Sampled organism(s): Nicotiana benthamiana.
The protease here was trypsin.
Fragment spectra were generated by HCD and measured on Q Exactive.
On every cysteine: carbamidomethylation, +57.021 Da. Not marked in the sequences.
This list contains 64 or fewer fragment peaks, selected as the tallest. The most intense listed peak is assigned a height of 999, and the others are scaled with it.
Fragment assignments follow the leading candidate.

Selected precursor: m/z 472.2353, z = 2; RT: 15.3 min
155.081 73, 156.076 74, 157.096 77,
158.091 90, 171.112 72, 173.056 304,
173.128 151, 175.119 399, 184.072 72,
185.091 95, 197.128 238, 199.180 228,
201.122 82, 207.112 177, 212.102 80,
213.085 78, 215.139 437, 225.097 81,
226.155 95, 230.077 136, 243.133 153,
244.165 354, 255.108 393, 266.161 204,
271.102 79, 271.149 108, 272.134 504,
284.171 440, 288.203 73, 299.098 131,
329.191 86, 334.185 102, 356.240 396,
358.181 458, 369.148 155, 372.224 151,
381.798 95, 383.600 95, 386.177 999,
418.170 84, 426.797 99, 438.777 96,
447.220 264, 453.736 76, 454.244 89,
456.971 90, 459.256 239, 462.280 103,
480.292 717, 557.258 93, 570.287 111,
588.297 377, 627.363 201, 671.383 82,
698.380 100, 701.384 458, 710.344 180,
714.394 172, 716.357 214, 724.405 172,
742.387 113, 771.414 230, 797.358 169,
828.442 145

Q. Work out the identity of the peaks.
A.
y2	284.171
y4	480.292
y5	627.363
y6	714.394
y7	771.414
y8	828.442
b2	173.056
b3	230.077
b8	797.358
y2-18	266.161
y4-18	462.280
b4-18	299.098
internal PVH	334.185

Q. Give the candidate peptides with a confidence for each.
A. N(+0.98)GGSFPVHK - almost certain

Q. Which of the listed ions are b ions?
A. b2, b3 and b8.

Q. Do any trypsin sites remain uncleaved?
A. No missed sites.